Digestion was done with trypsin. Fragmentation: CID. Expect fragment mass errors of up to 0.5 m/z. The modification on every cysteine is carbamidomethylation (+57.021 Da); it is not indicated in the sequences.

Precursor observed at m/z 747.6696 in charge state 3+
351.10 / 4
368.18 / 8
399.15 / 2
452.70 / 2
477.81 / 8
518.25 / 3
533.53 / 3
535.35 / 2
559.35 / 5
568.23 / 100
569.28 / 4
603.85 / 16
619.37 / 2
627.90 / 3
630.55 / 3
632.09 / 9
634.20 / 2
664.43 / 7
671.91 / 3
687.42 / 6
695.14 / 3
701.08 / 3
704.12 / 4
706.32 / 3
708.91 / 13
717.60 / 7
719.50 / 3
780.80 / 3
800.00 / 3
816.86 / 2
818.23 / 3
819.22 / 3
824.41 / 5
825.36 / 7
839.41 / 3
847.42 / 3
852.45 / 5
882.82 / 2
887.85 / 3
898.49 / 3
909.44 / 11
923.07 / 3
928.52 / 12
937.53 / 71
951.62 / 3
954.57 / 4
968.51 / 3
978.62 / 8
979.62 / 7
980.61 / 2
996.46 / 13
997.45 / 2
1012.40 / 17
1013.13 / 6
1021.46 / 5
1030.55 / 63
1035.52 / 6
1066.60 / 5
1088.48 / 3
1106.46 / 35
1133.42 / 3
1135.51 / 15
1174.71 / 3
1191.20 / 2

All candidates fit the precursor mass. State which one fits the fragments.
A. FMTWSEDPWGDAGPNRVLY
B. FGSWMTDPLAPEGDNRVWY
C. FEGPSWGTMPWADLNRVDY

Answer: B (FGSWMTDPLAPEGDNRVWY).

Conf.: near certain
Labelled peaks:
368.18 y2
852.45 y6
909.44 y7
1135.51 y9
568.23 y9 2+
603.85 y10 2+
708.91 y12 2+
816.86 y14 2+
825.36 b7
1035.52 b9
518.25 b9 2+
1106.46 b10
937.53 b17 2+
1030.55 b18 2+
1088.48 b10-H2O
928.52 b17-H2O 2+